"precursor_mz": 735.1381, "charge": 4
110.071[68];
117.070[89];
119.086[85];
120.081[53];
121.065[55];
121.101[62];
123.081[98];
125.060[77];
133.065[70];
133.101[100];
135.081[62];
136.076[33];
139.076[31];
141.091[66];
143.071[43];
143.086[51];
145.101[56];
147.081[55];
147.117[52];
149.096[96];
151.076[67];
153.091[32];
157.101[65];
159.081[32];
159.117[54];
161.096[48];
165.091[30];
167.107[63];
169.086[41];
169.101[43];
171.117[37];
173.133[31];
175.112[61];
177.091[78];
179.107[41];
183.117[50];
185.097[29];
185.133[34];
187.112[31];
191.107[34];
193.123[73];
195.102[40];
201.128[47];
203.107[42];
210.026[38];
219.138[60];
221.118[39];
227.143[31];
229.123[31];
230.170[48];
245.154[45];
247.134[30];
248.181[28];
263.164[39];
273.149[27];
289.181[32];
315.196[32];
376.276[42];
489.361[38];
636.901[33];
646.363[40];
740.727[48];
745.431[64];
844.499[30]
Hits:
#1 (tmt)-TTDVVVAGEFDQGSDEENVQVLK(tmt): tentative
Neutral mass: 2936.523 Da
Labelled peaks:
120.081,imm F
230.170,cleaved tag
376.276,y1
489.361,y2
646.363,b4
745.431,b5
844.499,b6

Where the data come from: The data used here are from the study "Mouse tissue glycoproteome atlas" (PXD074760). Sample organism: Mus musculus. Conditions of this sample: strain: C57BL/6N; material: small intestine; extract: glycopeptide enriched (ZIC-HILIC); sex: 5 male and 5 female mice plus pooled reference in one TMT set. Digestion was done with trypsin. The instrument in this experiment was Orbitrap Exploris 240; ions were fragmented by HCD.